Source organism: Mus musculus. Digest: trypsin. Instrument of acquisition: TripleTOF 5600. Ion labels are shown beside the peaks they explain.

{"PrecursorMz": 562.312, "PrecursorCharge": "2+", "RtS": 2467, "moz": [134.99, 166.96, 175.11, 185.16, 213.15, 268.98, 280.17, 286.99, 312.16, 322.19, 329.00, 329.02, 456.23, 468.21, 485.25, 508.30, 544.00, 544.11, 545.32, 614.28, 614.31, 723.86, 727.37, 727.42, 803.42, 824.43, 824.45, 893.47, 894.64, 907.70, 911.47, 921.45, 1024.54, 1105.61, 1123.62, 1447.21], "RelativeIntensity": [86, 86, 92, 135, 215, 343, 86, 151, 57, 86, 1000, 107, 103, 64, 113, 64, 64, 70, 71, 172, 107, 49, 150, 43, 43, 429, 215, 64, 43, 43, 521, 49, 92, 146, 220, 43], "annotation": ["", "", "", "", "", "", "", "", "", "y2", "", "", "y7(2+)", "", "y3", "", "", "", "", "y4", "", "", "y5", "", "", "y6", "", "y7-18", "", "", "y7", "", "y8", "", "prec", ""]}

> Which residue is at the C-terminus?
R, that is, arginine.

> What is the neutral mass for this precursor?
It comes to 1122.609 Da, via (m/z − 1.00728) × 2.

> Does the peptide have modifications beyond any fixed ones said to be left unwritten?
Nope.

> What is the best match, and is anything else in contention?
- VLSPLEYFR | 99%

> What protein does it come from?
Mucin-2 (Fcgbp, E9Q9C6), residues 2244 to 2252.

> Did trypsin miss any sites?
No.